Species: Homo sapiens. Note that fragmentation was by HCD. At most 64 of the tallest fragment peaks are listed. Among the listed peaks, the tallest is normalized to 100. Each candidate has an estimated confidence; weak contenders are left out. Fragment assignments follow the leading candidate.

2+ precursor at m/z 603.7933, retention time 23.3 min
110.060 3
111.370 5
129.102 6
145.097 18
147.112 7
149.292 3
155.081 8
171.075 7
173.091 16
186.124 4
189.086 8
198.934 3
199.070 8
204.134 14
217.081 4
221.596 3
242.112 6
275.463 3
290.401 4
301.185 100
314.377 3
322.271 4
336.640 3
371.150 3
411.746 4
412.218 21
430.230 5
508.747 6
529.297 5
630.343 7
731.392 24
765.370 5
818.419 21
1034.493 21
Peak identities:
- 129.102: y1-18
- 145.097: a2
- 147.112: y1
- 155.081: b2-18
- 171.075: internal TS-18
- 173.091: b2
- 186.124: y2-18
- 189.086: internal TS
- 199.070: internal SE-18
- 204.134: y2
- 217.081: internal SE
- 242.112: b3-18
- 301.185: y3
- 371.150: b4-18
- 412.218: y4-18
- 430.230: y4
- 508.747: y10-18^2
- 529.297: y5
- 630.343: y6
- 731.392: y7
- 818.419: y8
- 1034.493: y10
Possible sequences:
1) ATSESTTVEPGK (99%)
Formula: C49H83N13O22
Precursor error: -4.6 ppm
Explained intensity: 88%
Bond coverage: 9 of 11
Organism: Homo sapiens